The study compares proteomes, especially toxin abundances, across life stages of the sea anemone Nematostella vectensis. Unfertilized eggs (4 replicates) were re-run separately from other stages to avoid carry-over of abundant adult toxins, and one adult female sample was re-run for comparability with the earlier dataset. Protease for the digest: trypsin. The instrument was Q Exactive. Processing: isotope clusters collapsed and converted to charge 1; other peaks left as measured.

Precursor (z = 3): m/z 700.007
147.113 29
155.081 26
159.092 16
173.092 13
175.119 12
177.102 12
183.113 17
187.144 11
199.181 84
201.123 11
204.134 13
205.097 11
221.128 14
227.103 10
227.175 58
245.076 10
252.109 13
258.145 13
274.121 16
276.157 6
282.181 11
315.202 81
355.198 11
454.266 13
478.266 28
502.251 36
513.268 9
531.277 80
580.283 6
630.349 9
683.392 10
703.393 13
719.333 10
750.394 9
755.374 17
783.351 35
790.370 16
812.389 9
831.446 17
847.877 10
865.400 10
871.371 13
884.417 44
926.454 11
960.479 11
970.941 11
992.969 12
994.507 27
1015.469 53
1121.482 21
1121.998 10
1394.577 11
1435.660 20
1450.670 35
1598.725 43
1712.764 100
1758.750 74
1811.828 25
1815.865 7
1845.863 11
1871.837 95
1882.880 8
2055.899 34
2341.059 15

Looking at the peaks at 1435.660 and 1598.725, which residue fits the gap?
A difference of 163.065 is observed; it matches tyrosine (Y), residue mass 163.063.

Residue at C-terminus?
Lysine, i.e. K.

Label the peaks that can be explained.
y1 +K: 147.113
y3 +PA: 315.202
y4 +Y: 478.266
y8: 926.454
y13: 1435.660
y14 +Y: 1598.725
y15 +C[Carbamidomethyl]: 1758.750
y16 +L: 1871.837
y17^2+ +L: 992.969
b2 +IL: 227.175
y2-NH3: 201.123
y10-H2O^2+: 580.283
y15-NH3^2+: 871.371
a2: 199.181

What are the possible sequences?
ILLC[Carbamidomethyl]YSNGNHYDAVYPAK
Conf.: 0.99

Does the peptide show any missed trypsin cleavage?
The peptide contains none.

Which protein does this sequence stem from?
OTU domain-containing protein (NEMVEDRAFT_v1g94898, A7RVN6), residues 115 to 132.

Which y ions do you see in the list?
y1, y3, y4, y8, y13, y14, y15, y16 and y17.